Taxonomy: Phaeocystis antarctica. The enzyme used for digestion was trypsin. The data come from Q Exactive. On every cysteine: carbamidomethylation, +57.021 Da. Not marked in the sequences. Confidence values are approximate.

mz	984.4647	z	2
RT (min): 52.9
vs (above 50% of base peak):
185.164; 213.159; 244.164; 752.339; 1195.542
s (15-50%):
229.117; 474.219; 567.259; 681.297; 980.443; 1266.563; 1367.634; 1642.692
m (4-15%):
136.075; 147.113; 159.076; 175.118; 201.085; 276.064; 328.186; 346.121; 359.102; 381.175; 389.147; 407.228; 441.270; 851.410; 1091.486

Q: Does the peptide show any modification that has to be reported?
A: No.

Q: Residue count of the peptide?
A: Number of residues: 17.

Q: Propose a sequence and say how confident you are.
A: IVIDCTASQEVANCYPK (very strong)

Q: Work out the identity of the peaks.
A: 136.075 = Imm-Y; 147.113 = y1; 159.076 = int. AS; 185.164 = a2; 213.159 = b2; 229.117 = int. ID; 244.164 = y2; 276.064 = int. DC; 328.186 = int. VID; 389.147 = int. IDC; 407.228 = y3; 441.270 = b4; 567.259 = y4; 681.297 = y5; 752.339 = y6; 851.410 = y7; 980.443 = y8; 1091.486 = y9-NH3; 1195.542 = y10; 1266.563 = y11; 1367.634 = y12; 1642.692 = y14

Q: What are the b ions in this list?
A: b2 and b4.